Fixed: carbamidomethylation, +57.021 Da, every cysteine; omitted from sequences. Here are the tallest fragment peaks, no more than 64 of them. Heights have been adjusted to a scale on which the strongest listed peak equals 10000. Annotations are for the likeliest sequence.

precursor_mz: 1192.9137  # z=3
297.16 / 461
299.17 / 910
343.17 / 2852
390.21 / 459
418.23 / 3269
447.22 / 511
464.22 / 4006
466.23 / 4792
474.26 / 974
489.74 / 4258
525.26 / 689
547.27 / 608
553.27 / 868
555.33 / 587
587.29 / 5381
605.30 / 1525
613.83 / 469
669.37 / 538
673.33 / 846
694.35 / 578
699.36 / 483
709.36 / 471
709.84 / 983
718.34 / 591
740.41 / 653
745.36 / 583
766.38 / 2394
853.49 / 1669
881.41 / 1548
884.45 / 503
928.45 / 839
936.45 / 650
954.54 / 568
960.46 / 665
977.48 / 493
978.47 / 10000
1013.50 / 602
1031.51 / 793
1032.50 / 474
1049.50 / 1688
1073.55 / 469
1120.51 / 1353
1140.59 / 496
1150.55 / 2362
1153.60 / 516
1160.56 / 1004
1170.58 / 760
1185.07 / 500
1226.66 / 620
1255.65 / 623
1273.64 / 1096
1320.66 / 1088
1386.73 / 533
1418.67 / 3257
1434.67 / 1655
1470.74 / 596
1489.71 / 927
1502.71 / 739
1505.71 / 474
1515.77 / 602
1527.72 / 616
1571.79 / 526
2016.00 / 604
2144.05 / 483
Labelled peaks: no assignments
Suggested sequence: unidentified
Precursor neutral mass: 3575.719 Da

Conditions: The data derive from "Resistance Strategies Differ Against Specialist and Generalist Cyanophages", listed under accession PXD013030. Conditions of this sample: organism: Synechococcus; treatment: cyanophage infection. The digesting enzyme was trypsin. Fragmentation: HCD; instrument: Q Exactive.